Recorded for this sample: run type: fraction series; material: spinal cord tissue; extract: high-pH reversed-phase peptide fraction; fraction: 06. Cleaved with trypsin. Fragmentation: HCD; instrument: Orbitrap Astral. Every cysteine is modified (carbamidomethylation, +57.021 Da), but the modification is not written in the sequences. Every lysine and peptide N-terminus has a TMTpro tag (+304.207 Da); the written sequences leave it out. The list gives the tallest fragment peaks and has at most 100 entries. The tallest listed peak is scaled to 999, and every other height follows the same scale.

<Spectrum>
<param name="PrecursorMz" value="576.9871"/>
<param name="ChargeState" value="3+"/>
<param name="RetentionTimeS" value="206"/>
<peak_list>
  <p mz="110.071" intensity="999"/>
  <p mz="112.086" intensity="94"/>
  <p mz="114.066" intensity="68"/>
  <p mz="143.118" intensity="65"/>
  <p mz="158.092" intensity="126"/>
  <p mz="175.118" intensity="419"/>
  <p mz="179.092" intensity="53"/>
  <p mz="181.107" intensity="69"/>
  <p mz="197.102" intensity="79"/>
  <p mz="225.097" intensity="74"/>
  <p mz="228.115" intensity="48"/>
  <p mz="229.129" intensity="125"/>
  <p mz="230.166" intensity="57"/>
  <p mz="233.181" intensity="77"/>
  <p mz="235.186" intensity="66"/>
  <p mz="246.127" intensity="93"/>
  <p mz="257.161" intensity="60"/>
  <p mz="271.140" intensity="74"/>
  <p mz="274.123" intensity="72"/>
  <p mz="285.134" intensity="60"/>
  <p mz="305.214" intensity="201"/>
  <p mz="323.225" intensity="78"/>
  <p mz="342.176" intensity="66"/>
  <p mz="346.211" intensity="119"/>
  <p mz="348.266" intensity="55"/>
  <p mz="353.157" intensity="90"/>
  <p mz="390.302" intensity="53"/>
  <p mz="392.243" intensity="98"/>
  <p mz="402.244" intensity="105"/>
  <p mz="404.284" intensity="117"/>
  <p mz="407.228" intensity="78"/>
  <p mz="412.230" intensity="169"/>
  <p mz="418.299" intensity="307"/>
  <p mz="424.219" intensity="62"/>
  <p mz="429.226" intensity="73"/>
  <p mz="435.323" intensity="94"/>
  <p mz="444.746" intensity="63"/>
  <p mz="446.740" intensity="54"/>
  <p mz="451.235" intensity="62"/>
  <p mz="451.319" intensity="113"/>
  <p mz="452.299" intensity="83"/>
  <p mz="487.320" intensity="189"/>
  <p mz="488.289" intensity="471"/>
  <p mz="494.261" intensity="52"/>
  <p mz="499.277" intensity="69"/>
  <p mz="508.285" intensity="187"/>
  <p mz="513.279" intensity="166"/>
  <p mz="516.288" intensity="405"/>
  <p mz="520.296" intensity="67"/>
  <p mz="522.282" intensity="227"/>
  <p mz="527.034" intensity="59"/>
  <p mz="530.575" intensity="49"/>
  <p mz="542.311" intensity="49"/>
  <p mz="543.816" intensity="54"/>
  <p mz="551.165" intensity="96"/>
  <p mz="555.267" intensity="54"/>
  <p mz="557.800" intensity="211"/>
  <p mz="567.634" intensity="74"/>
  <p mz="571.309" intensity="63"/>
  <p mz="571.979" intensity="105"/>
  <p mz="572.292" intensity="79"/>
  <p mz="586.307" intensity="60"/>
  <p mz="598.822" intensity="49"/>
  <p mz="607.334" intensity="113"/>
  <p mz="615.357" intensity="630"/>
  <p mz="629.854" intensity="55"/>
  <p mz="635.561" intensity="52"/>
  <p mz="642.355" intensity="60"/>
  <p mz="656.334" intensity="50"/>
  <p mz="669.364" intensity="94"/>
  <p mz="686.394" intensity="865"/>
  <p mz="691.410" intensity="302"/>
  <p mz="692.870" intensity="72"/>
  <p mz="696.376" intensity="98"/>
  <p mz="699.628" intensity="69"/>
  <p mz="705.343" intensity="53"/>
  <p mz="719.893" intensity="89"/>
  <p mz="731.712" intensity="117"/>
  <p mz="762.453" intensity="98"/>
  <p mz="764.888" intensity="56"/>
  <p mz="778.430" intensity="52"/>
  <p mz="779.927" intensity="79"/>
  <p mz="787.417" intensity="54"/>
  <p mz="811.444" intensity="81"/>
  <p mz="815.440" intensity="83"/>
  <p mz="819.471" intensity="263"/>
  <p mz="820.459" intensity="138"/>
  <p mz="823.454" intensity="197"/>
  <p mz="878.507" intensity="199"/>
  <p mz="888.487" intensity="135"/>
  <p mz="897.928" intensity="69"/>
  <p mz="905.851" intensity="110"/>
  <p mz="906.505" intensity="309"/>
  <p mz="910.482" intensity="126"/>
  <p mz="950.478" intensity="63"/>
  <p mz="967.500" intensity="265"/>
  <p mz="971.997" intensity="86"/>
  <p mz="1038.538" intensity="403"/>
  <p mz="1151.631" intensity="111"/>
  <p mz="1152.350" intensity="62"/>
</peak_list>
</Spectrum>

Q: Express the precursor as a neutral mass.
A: The calculation (m/z − 1.00728) × 3 returns 1727.939 Da.

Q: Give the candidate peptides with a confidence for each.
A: LCIAGSHAVNGVAR
Match probability: 99%

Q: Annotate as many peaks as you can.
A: immonium H (110.071); immonium R-NH3 (112.086); y1-NH3+ (158.092); y1+ (175.118); int. SH-CO (197.102); int. SH (225.097); y2-NH3+ (229.129); int. CI-CO (246.127); int. VNG (271.140); int. CI (274.123); whole tag (305.214); int. AVNG (342.176); int. AGSH (353.157); a1+ (390.302); y4+ (402.244); y8++ (412.230); b1+ (418.299); y9-H2O++ (446.740); b7-H2O++ (513.279); y5+ (516.288); b7++ (522.282); b8++ (557.800); prec-NH3+++ (571.309); b9++ (607.334); y6+ (615.357); y13++ (656.334); y7-NH3+ (669.364); y7+ (686.394); b3+ (691.410); b11++ (692.870); b4+ (762.453); b5+ (819.471); y8+ (823.454); a6+ (878.507); b6-H2O+ (888.487); b6+ (906.505); y9+ (910.482); y10-NH3+ (950.478); y10+ (967.500); y11+ (1038.538); y12+ (1151.631)

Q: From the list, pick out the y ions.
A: y1, y4, y5, y6, y7, y8, y9, y10, y11, y12 and y13.

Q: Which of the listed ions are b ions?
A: b1, b3, b4, b5, b6, b7, b8, b9 and b11.

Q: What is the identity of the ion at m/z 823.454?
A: The identity of the m/z 823.454 peak is y8+: the last 8 residues (HAVNGVAR), charge 1+.

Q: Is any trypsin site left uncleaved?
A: Missed cleavages: none.